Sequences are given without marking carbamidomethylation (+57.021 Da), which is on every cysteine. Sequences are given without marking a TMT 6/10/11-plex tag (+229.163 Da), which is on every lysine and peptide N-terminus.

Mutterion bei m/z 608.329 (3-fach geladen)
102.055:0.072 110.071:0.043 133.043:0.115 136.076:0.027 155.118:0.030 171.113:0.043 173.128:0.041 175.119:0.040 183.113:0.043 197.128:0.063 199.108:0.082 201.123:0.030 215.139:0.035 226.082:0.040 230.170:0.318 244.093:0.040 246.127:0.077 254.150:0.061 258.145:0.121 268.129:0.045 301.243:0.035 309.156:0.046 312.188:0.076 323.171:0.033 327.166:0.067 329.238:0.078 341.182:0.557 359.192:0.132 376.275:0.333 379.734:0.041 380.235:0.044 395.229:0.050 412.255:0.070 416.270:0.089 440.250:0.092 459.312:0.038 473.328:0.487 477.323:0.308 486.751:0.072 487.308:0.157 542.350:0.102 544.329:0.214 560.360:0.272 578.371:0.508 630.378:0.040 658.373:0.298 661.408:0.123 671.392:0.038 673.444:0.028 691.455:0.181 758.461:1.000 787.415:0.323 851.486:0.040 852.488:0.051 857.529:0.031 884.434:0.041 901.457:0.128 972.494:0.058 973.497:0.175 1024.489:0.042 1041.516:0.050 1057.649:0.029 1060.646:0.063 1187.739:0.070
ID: VSAGNENACLTTK
Confidence: confident
Modified residues: only the fixed ones
Molecular formula: C70[13C]8H133N19[15N]2O26S
Calculated mass: 1821.9660 Da
Cleavages seen: 12 of 12
Protein's organism: Homo sapiens
Residues whose order the peaks leave open: none
Marked peaks:
102.055:0.072[Imm-E] 110.071:0.043[n/a] 133.043:0.115[Imm-C(cam)] 136.076:0.027[n/a] 155.118:0.030[n/a] 171.113:0.043[n/a] 173.128:0.041[n/a] 175.119:0.040[n/a] 183.113:0.043[n/a] 197.128:0.063[n/a] 199.108:0.082[n/a] 201.123:0.030[n/a] 215.139:0.035[n/a] 226.082:0.040[n/a] 230.170:0.318[tag ion] 244.093:0.040[n/a] 246.127:0.077[n/a] 254.150:0.061[n/a] 258.145:0.121[n/a] 268.129:0.045[n/a] 301.243:0.035[a1] 309.156:0.046[n/a] 312.188:0.076[n/a] 323.171:0.033[n/a] 327.166:0.067[n/a] 329.238:0.078[b1] 341.182:0.557[n/a] 359.192:0.132[n/a] 376.275:0.333[y1] 379.734:0.041[n/a] 380.235:0.044[n/a] 395.229:0.050[n/a] 412.255:0.070[n/a] 416.270:0.089[b2] 440.250:0.092[n/a] 459.312:0.038[a3] 473.328:0.487[n/a] 477.323:0.308[y2] 486.751:0.072[n/a] 487.308:0.157[b3] 542.350:0.102[n/a] 544.329:0.214[b4] 560.360:0.272[y3-H2O] 578.371:0.508[y3] 630.378:0.040[a5] 658.373:0.298[b5] 661.408:0.123[n/a] 671.392:0.038[n/a] 673.444:0.028[y4-H2O] 691.455:0.181[y4] 758.461:1.000[n/a] 787.415:0.323[b6] 851.486:0.040[y5] 852.488:0.051[n/a] 857.529:0.031[n/a] 884.434:0.041[b7-NH3] 901.457:0.128[b7] 972.494:0.058[b8] 973.497:0.175[n/a] 1024.489:0.042[n/a] 1041.516:0.050[n/a] 1057.649:0.029[n/a] 1060.646:0.063[n/a] 1187.739:0.070[n/a]

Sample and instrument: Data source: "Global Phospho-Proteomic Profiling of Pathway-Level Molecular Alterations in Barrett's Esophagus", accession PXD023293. In terms of species, the sample is from Homo sapiens. Conditions of this sample: material: esophageal biopsy; multiplexed: Barrett's esophagus, paired adjacent normal and non-Barrett's control biopsies. The proteins were cleaved with trypsin. Data acquired on Q Exactive HF-X. Note that fragments of known charge are reported as if singly charged.